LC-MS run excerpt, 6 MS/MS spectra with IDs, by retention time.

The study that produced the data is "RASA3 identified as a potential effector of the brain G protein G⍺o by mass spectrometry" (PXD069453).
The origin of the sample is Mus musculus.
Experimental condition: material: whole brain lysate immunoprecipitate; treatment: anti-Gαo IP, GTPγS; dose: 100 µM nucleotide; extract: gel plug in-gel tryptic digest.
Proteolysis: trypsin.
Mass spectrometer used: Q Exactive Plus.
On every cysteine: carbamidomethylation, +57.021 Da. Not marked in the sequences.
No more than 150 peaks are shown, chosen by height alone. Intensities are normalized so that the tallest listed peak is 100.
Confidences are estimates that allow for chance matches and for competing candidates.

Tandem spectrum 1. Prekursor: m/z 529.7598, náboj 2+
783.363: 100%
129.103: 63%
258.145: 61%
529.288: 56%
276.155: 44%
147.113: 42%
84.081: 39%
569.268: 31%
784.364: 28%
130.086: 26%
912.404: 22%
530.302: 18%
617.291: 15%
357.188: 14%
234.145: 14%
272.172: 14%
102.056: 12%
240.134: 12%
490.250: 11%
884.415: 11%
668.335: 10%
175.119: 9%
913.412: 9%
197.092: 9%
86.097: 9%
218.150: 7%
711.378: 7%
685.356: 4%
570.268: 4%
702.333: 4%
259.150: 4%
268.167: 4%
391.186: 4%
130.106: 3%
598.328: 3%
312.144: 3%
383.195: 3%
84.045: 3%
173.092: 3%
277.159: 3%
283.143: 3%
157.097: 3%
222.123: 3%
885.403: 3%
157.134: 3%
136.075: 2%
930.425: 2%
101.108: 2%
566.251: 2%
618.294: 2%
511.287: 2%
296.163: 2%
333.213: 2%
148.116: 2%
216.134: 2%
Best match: AERPDVDEK
Confidence: 99%
Ions assigned:
- E-H2O immonium, 84.045
- K-NH3 immonium, 84.081
- K immonium, 101.108
- E immonium, 102.056
- y1-H2O, 129.103
- y1-NH3, 130.086
- y1-H2O 13C, 130.106
- y1, 147.113
- y1 13C, 148.116
- a2, 173.092
- y2-H2O, 258.145
- y2-H2O 13C, 259.150
- y2, 276.155
- y2 13C, 277.159
- b3, 357.188
- y3, 391.186
- y4, 490.250
- b5, 569.268
- b5 13C, 570.268
- b6, 668.335
- y6, 702.333
- b7, 783.363
- b7 13C, 784.364
- a8, 884.415
- b8, 912.404
- b8 13C, 913.412

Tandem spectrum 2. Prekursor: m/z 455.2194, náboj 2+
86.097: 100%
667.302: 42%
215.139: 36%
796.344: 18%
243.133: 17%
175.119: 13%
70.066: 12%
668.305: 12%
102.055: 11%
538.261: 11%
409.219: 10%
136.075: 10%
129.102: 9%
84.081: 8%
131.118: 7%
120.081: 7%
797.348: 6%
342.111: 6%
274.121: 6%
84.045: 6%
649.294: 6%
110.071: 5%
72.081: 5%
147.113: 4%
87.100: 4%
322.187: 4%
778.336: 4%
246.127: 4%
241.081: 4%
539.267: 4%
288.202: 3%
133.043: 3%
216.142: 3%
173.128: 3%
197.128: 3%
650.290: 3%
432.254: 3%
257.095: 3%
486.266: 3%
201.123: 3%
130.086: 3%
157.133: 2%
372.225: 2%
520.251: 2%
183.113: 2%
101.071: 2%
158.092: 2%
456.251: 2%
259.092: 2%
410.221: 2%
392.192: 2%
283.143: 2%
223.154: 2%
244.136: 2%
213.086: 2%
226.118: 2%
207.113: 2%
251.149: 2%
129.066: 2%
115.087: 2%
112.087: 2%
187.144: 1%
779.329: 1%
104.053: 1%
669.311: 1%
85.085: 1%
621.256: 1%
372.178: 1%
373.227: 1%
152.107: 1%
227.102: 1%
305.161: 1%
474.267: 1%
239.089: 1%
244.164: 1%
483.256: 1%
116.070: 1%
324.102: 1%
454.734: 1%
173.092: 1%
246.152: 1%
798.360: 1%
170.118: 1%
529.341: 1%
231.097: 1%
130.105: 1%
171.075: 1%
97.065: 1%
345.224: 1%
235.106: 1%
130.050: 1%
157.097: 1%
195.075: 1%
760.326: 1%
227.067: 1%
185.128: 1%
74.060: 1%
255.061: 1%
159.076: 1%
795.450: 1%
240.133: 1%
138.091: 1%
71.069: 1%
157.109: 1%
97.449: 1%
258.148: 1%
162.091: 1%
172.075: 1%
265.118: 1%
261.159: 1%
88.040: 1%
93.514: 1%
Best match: LEEESFR
Confidence: 99%
Ions assigned:
- E-H2O immonium, 84.045
- L/I immonium, 86.097
- L/I immonium 13C, 87.100
- E immonium, 102.055
- R-NH3 immonium, 112.087
- F immonium, 120.081
- y1-H2O, 157.109
- y1-NH3, 158.092
- y1, 175.119
- internal SF-CO, 207.113
- a2, 215.139
- a2 13C, 216.142
- internal EE-CO, 231.097
- internal SF, 235.106
- internal EE-H2O, 241.081
- b2, 243.133
- b2 13C, 244.136
- internal EE, 259.092
- y2-NH3, 305.161
- y2, 322.187
- b3, 372.178
- y3-NH3, 392.192
- y3, 409.219
- y3 13C, 410.221
- y4-H2O, 520.251
- y4, 538.261
- y4 13C, 539.267
- y5-H2O, 649.294
- y5, 667.302
- y5 13C, 668.305
- y5 13C2, 669.311
- y6-H2O, 778.336
- y6, 796.344
- y6 13C, 797.348

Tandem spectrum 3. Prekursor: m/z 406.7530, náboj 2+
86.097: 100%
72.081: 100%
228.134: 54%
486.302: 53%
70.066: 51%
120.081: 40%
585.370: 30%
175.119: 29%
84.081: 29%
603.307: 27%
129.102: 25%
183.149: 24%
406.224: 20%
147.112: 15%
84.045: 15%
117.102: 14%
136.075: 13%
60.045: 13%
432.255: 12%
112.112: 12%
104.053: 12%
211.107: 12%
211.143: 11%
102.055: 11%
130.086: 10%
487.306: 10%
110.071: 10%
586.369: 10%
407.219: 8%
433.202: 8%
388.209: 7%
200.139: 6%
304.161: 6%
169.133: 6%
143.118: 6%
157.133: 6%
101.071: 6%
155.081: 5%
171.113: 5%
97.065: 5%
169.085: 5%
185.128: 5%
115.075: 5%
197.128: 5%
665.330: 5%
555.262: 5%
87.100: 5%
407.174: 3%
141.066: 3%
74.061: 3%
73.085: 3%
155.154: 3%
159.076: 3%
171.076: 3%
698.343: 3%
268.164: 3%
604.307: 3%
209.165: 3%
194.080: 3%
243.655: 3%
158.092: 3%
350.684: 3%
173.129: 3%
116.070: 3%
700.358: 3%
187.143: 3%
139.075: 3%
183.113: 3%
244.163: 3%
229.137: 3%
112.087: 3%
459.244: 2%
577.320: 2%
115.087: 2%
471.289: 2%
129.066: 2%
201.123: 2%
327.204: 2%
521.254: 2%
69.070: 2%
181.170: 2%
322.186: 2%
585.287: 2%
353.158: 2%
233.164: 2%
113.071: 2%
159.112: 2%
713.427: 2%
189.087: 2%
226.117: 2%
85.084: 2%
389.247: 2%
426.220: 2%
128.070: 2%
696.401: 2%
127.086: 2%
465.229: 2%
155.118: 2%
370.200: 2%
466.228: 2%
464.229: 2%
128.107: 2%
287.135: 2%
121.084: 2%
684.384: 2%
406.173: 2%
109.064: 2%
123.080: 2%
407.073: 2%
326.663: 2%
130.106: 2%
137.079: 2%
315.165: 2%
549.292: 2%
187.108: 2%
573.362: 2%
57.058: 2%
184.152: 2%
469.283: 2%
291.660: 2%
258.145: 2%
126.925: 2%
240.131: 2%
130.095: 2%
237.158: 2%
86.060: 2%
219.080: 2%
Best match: VQVPLTR
Confidence: 95%
Ions assigned:
- P immonium, 70.066
- V immonium, 72.081
- V immonium 13C, 73.085
- T immonium, 74.061
- Q-NH3 immonium, 84.045
- L/I immonium, 86.097
- L/I immonium 13C, 87.100
- Q immonium, 101.071
- R-NH3 immonium, 112.087
- y1-NH3, 158.092
- internal VP-CO, 169.133
- y1, 175.119
- internal PL-CO, 183.149
- internal PL-CO 13C, 184.152
- internal VP, 197.128
- a2, 200.139
- b2-NH3, 211.107
- internal PL, 211.143
- b2, 228.134
- b2 13C, 229.137
- y4²⁺, 243.655
- b3, 327.204
- y3, 389.247
- y4, 486.302
- y4 13C, 487.306
- y5, 585.370
- y5 13C, 586.369
- y6-NH3, 696.401
- y6, 713.427

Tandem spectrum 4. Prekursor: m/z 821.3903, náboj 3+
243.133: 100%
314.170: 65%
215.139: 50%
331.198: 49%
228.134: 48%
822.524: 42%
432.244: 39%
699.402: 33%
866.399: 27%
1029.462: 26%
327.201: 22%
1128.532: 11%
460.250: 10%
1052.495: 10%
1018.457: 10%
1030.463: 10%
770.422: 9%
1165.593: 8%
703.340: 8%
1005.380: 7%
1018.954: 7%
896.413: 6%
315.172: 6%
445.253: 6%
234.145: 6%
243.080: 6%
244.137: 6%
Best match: LEAIEDDSGRETDSSSAPAVTPSK
Confidence: 90%
Ions assigned:
- a2, 215.139
- y2, 234.145
- b2, 243.133
- b2 13C, 244.137
- b3, 314.170
- b3 13C, 315.172
- y3, 331.198
- y4, 432.244
- y7, 699.402
- y18²⁺, 896.413
- y20²⁺, 1018.457
- y20²⁺ 13C, 1018.954

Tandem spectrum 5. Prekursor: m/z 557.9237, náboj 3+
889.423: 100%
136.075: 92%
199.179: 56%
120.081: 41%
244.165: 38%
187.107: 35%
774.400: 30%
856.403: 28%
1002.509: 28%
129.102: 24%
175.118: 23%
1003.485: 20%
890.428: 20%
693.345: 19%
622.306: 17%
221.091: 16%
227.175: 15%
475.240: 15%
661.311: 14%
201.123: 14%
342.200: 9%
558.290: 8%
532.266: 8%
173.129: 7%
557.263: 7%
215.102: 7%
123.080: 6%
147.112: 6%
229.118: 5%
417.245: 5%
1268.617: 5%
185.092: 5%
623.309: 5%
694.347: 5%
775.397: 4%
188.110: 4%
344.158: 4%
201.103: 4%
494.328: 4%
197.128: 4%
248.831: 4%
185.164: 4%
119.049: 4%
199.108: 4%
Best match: YGSPTYFYAFYHR
Confidence: 99%
Ions assigned:
- F immonium, 120.081
- Y immonium, 136.075
- y1, 175.118
- b2, 221.091
- y3, 475.240
- y4, 622.306
- y4 13C, 623.309
- y5, 693.345
- y5 13C, 694.347
- y6, 856.403

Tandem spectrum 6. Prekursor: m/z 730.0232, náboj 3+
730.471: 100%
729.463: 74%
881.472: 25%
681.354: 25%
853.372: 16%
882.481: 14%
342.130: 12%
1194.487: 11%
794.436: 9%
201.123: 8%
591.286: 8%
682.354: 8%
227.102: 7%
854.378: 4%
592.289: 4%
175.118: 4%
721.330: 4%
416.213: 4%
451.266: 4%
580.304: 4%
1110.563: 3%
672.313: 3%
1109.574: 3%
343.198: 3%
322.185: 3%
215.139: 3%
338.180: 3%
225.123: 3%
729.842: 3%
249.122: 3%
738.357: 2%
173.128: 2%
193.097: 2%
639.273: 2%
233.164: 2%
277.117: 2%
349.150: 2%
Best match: KEYAM[+15.9949]VDPEDISITELYR
Confidence: 99%
Ions assigned:
- internal IS-CO, 173.128
- y1, 175.118
- internal IS, 201.123
- internal IT, 215.139
- internal PE, 227.102
- y2, 338.180
- internal DPE, 342.130
- y3, 451.266
- y4, 580.304
- b5, 639.273
- y5, 681.354
- y5 13C, 682.354
- b6-NH3, 721.330
- b6, 738.357
- y6, 794.436
- b7, 853.372
- b7 13C, 854.378
- y7, 881.472
- y7 13C, 882.481
- y9, 1109.574
- b10, 1194.487